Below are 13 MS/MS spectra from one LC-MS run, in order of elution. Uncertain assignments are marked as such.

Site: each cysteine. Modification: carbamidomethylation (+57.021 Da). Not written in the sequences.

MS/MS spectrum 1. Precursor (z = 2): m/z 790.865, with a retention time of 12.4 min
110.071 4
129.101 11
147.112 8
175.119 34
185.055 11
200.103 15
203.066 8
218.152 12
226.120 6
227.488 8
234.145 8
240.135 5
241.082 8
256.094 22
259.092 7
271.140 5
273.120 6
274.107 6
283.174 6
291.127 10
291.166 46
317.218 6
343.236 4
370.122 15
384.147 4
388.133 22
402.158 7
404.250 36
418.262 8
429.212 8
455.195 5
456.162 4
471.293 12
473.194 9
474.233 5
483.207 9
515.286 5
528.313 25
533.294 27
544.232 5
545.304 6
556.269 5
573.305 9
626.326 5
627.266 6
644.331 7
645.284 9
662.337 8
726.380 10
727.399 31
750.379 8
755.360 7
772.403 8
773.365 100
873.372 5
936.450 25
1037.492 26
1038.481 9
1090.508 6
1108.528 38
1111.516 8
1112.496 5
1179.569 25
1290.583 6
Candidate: DSAQAATGECTATVAK
ID confidence: 0.99
Mods: only the fixed ones; Source protein: Kininogen-1 (KNG1, P01044); Protein's organism: Bos taurus; Order not shown by the fragments: D1-S2, G8-E9, C10-A12
Labelled peaks:
mz,ion
1108.528,y11
1037.492,y10
936.450,y9
1179.569,y12
256.094,b3-H2O
471.293,y5-H2O
218.152,y2
185.055,b2-H2O
129.101,y1-H2O
645.284,b7
473.194,b5
418.262,y4
203.066,b2
147.112,y1
750.379,y7
402.158,b4
274.107,b3
1290.583,y13-NH3
1090.508,y11-H2O
627.266,b7-H2O
317.218,y3
271.140,AQA internal
544.232,b6
455.195,b5-H2O
384.147,b4-H2O

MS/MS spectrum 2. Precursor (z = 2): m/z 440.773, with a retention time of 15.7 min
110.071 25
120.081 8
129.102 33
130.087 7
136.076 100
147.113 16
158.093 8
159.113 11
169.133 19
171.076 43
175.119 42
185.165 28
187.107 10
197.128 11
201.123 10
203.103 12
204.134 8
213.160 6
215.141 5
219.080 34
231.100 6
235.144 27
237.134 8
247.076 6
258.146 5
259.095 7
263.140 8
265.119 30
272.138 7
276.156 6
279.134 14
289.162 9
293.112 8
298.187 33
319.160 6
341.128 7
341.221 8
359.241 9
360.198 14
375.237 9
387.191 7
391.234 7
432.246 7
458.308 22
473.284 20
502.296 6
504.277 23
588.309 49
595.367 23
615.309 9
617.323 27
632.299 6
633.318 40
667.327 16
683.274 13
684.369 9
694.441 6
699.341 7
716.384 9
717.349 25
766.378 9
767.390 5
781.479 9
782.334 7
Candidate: VSVHVLAR
ID confidence: 0.99
Mods: none; Source protein: Insulin-degrading enzyme (IDE, Q24K02); Protein's organism: Bos taurus; Order not shown by the fragments: L6-A7
Labelled peaks:
mz,ion
175.119,y1
298.187,y5++
110.071,imm. H
595.367,y5
458.308,y4
159.113,a2
187.107,b2
359.241,y3
158.093,y1-NH3
391.234,y7++
694.441,y6

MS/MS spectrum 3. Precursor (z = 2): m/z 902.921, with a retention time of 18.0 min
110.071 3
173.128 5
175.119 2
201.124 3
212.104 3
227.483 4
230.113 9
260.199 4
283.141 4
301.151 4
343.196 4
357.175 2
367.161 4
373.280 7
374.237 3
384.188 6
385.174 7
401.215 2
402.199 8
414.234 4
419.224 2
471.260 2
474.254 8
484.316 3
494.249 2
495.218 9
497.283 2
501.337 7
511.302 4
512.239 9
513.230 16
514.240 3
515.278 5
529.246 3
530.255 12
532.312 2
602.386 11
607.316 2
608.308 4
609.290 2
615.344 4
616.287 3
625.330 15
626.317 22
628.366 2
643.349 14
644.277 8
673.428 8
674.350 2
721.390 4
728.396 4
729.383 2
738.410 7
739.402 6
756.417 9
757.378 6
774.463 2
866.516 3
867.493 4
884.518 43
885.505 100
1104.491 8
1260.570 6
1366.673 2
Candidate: SITDQGVSDSSPYHSPK
ID confidence: 0.60
Could also be: LKRSAGGSSPEGGEDSDR, 0.10; something else, 0.30
More than one peptide fits the precursor and some of the fragments.
Labelled peaks (best match):
mz,ion
1104.491,y10
1260.570,y12
173.128,a2
201.124,b2
110.071,imm. H

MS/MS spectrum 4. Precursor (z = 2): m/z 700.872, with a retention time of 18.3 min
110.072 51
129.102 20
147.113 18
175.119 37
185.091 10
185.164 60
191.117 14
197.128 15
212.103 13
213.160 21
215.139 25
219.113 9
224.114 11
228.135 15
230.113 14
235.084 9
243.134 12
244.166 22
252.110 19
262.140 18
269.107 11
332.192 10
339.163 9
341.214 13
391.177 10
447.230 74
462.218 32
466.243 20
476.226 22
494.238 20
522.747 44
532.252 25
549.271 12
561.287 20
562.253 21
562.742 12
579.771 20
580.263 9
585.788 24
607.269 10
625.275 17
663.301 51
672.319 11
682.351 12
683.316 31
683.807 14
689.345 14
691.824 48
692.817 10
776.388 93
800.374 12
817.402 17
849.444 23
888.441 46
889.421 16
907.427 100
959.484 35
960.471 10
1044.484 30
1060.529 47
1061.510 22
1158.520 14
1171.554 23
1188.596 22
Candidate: LVQTAAQQVAEDK
ID confidence: 0.99
Mods: none; Source protein: Protein Hikeshi (HIKESHI, Q56JY0); Protein's organism: Bos taurus; Order not shown by the fragments: L1-V2
Labelled peaks:
mz,ion
185.164,a2
1060.529,y10
888.441,y8
959.484,y9
462.218,y4
585.788,y11-H2O++
1171.554,y11-NH3
1188.596,y11
213.160,b2
129.102,y1-H2O
561.287,y5
147.113,y1
262.140,y2
817.402,y7
689.345,y6
341.214,b3
800.374,y7-NH3
672.319,y6-NH3
391.177,y3

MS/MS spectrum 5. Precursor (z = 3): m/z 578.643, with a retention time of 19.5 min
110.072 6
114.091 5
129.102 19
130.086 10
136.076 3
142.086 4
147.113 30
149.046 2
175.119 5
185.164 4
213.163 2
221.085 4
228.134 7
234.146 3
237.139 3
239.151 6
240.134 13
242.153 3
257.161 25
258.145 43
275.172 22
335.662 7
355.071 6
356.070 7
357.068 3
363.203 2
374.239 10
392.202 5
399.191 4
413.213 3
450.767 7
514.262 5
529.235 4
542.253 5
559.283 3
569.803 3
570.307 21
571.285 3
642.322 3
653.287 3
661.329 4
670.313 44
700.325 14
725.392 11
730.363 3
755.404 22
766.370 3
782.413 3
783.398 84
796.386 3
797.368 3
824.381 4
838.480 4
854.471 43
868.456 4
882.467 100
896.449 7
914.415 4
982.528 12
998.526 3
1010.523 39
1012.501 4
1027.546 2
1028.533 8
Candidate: LRDDAEPVLPAHVSSK
ID confidence: 0.90
Mods: none; Source protein: Mitochondrial coenzyme A transporter SLC25A42 (SLC25A42, E1B8B9); Protein's organism: Bos taurus; Order not shown by the fragments: L1-A5, P10-S14
Labelled peaks:
mz,ion
147.113,y1
129.102,y1-H2O
700.325,b6
725.392,y7
130.086,y1-NH3
896.449,b8
110.072,imm. H
868.456,a8
399.191,b7++
838.480,y8
234.146,y2
571.285,b5
797.368,b7
363.203,y7++

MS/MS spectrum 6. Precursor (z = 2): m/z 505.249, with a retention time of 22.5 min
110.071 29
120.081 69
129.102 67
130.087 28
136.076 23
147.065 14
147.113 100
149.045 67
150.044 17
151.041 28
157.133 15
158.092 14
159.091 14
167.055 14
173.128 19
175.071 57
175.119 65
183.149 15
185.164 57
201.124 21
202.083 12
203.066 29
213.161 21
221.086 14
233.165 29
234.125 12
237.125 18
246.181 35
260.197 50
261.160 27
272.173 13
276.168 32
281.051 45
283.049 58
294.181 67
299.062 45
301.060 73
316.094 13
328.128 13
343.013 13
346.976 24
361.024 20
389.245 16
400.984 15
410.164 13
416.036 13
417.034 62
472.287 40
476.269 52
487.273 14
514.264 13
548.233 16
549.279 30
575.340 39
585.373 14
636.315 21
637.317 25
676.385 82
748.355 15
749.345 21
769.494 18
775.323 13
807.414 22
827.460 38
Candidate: DSMTVSELK
ID confidence: 0.99
Mods: none; Source protein: Ubiquitin-like protein ISG15 (ISG15, O02741); Protein's organism: Bos taurus; Order not shown by the fragments: D1-S2
Labelled peaks:
mz,ion
147.113,y1
676.385,y6
129.102,y1-H2O
175.071,a2
476.269,y4
260.197,y2
575.340,y5
203.066,b2
130.087,y1-NH3
807.414,y7
389.245,y3
316.094,b3-H2O

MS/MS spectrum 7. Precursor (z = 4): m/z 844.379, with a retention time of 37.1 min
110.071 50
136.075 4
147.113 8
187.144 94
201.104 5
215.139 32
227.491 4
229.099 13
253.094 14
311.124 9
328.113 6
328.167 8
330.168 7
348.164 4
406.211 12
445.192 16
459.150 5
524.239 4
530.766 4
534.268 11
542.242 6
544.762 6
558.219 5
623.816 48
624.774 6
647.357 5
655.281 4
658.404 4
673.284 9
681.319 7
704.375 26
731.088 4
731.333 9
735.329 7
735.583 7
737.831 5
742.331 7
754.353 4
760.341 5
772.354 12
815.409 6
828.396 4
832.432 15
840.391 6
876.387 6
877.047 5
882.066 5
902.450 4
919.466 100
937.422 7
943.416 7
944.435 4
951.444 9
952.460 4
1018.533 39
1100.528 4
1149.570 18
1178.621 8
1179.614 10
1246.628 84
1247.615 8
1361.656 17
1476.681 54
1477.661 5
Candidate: HDLGHFMLHCLTTDKYDGHTTYPSHVYE
ID confidence: 0.90
Mods: only the fixed ones; Source protein: Flavin reductase (NADPH) (BLVRB, P52556); Protein's organism: Bos taurus; Order not shown by the fragments: H1-D2, L3-G4, H5-L8, T12-H19, T20-Y22, P23-S24, H25-V26, Y27-E28
Labelled peaks:
mz,ion
1476.681,y24++
110.071,imm. H
253.094,b2
311.124,y2
951.444,b8
731.333,y6
681.319,b11++
943.416,b24+++
876.387,y7-H2O
542.242,b5-H2O
544.762,b9++
624.774,b10++
760.341,b19+++
882.066,b22+++
348.164,b3-H2O
136.075,imm. Y

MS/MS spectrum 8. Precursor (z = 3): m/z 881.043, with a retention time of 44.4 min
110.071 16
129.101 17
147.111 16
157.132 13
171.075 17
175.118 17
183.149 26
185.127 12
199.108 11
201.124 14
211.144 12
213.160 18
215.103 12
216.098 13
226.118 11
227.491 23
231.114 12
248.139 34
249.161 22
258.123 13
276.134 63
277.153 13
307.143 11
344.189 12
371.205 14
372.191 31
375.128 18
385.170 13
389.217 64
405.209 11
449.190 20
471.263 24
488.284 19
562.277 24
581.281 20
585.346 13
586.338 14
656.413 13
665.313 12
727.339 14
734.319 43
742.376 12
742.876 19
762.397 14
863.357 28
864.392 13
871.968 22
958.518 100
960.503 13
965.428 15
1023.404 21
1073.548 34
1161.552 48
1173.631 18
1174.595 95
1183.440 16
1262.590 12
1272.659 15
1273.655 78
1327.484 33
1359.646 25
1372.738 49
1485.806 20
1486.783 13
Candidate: GTTSPWTNIDLQGSCCEGDLCNR
ID confidence: 0.90
Mods: only the fixed ones; Source protein: Ly6/PLAUR domain-containing protein 5 (LYPD5, A6QP04); Protein's organism: Bos taurus; Order not shown by the fragments: G1-Q12, G13-S14, G18-D19, C21-N22
Labelled peaks:
mz,ion
734.319,y6
1327.484,y11
863.357,y7
562.277,y4
1023.404,y8
449.190,y3
175.118,y1
1183.440,y9
Probably co-isolated: QFIVVTDPVTNEGTLK, charge 2, m/z 880.98; its peaks: y1 147.111, b2 276.134, b3 389.217, b4 488.284, y7 762.397, y9 958.518, y10 1073.548, y11 1174.595, y12 1273.655, y13 1372.738, y14 1485.806

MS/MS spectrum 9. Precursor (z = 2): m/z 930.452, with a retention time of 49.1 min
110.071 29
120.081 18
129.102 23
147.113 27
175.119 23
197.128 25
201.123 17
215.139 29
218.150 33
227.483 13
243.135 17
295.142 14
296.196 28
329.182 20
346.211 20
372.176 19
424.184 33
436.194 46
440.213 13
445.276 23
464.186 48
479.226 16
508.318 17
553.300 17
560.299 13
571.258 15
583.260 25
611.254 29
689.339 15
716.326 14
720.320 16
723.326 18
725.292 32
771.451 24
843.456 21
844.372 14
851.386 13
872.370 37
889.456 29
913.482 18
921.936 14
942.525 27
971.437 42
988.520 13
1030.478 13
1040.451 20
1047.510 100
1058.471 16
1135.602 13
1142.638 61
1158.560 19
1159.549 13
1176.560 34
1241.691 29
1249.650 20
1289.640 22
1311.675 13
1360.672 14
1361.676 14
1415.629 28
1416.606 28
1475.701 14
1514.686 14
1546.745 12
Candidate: [-17.0265]-QTNHFNFVSLEDVQAK
ID confidence: 0.99
Mods: cyclisation to pyroglutamate on the N-terminus; Source protein: Serpin domain-containing protein (LOC519132, A0AAA9SCI0); Protein's organism: Bos taurus; Order not shown by the fragments: Q1-H4
Labelled peaks:
mz,ion
464.186,b4
436.194,a4
971.437,b8
872.370,b7
218.150,y2
725.292,b6
889.456,y8
110.071,imm. H
611.254,b5
1415.629,b12
147.113,y1
583.260,a5
129.102,y1-H2O
445.276,y4
1040.451,b9-H2O
329.182,y3-NH3
346.211,y3
1249.650,y11
120.081,imm. F
201.123,y2-NH3
1058.471,b9
689.339,y6
844.372,a7
921.936,p-NH3++
1514.686,b13
560.299,y5
988.520,y9
1030.478,a9
1135.602,y10

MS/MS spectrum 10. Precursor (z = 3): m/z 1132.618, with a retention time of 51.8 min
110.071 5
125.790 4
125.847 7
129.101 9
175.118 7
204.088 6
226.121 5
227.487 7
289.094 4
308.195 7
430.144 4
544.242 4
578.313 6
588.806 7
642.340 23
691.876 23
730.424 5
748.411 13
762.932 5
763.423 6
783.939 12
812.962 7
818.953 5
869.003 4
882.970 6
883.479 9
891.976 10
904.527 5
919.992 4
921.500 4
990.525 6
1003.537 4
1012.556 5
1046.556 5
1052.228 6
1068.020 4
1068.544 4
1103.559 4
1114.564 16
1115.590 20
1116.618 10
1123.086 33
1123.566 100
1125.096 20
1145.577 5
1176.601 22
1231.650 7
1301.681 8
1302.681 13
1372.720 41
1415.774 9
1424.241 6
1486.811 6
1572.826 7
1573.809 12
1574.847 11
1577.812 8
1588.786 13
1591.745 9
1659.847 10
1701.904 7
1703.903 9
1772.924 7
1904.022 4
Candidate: KLPPLPSLTSQPHQVLASEPVPFSDLQQVSR
ID confidence: 0.90
Mods: none; Source protein: Ragulator complex protein LAMTOR1 (LAMTOR1, Q3T0D8); Protein's organism: Bos taurus; Order not shown by the fragments: K1-L2, P3-L5, P6-Q14, S18-E19, P20-V21, P22-D25, L26-S30
Labelled peaks:
mz,ion
1372.720,y12
1176.601,y10
1588.786,y14
1659.847,y15
1577.812,y29++
308.195,LPP internal
588.806,y10++
175.118,y1
1772.924,y16
1424.241,y26++
1052.228,y29+++
762.932,b14++
110.071,imm. H
1012.556,b19++
904.527,b17++
730.424,y6
869.003,b16++

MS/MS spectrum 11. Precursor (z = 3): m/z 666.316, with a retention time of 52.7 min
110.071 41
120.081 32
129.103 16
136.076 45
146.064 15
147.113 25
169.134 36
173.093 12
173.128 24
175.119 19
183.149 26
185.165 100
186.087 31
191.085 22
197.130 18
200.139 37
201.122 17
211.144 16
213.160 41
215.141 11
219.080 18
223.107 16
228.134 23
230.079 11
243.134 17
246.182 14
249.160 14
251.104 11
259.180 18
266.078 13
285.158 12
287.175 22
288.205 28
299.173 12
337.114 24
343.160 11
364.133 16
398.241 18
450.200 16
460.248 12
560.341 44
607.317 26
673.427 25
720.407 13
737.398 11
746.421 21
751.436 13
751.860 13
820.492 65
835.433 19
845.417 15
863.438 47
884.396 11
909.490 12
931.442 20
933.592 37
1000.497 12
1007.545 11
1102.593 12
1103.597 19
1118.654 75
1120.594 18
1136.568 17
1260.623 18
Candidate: MSYLELMEHPFFTSHK
ID confidence: 0.90
Mods: none; Source protein: mitogen-activated protein kinase kinase (MAP2K3, A4IFH7); Protein's organism: Bos taurus; Order not shown by the fragments: M1-S2, Y3-L4, E5-E8, P10-H15
Labelled peaks:
mz,ion
863.438,y7
136.076,imm. Y
110.071,imm. H
120.081,imm. F
147.113,y1
191.085,a2
219.080,b2
129.103,y1-H2O
364.133,b3-H2O
751.860,y12++
1000.497,y8
Probably co-isolated: LVGQIFLGGSIVK, charge 2, m/z 665.91; its peaks: b2 213.160, y2 246.182, b4 398.241, y6 560.341, y7 673.427, y8 820.492, y11 1118.654

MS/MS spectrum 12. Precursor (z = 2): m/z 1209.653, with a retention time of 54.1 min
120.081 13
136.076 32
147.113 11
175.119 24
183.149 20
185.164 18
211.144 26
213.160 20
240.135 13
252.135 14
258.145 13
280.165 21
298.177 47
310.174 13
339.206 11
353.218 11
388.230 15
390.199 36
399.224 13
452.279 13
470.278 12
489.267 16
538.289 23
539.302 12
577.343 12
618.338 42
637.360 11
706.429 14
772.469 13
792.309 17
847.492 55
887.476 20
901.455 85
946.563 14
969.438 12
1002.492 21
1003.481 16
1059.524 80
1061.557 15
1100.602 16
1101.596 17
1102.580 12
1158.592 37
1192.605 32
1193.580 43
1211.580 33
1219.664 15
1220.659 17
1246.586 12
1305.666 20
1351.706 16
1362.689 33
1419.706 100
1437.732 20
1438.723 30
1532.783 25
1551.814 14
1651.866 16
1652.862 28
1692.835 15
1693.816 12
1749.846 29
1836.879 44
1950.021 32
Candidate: ATPLSPTVTLSMSADVPLVVEYK
ID confidence: 0.90
Mods: none; Source protein: Proliferating cell nuclear antigen (PCNA, Q3ZBW4); Protein's organism: Bos taurus; Order not shown by the fragments: A1-V8, T9-L10, S11-M12, S13-D15, P17-L18, V20-E21
Labelled peaks:
mz,ion
1419.706,y13-H2O
847.492,y7
298.177,PLS internal
136.076,imm. Y
1438.723,y13 isotope
1652.862,y15 isotope
538.289,y4
280.165,PLS-H2O internal
1437.732,y13
1220.659,y11 isotope
1651.866,y15
1219.664,y11
946.563,y8
252.135,b3-H2O
310.174,y2
399.224,TPLS internal
637.360,y5
147.113,y1

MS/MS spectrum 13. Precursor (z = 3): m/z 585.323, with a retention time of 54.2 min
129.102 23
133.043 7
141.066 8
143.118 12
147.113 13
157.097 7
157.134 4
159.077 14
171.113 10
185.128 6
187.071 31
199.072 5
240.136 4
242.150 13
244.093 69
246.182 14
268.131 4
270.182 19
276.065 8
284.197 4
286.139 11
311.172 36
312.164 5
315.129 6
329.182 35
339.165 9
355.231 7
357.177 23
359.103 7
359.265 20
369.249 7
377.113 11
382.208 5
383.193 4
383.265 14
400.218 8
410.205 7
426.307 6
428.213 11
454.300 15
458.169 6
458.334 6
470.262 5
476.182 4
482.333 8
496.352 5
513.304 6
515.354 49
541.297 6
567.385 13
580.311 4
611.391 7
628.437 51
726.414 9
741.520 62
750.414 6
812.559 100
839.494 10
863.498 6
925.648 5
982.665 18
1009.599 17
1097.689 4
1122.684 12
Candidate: GVCDTVLGLLDTHLIK
ID confidence: 0.90
Mods: only the fixed ones; Source protein: 14-3-3 protein sigma (SFN, Q0VC36); Protein's organism: Bos taurus; Order not shown by the fragments: G1-V2, C3-V6, G8-L9, T12-I15
Labelled peaks:
mz,ion
129.102,a2
1009.599,y9
147.113,y1
1122.684,y10
839.494,y7
726.414,y6
157.097,b2
133.043,imm. C(cam)
611.391,y5
Probably co-isolated: ADGLALIGVLVK, charge 2, m/z 584.87; its peaks: b2 187.071, b3 244.093, y2 246.182, b4 357.177, y3 359.265, b5 428.213, y4 458.334, y5 515.354, b6 541.297, y6 628.437, y7 741.520, y8 812.559, y9 925.648, y10 982.665, y11 1097.689

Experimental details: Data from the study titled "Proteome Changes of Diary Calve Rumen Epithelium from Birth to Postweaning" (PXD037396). The specimen is from Bos taurus. Conditions of this sample: strain: Holstein; material: rumen epithelium. Enzymatic digestion was performed using trypsin. The instrument in this experiment was Q Exactive HF; ions were fragmented by HCD.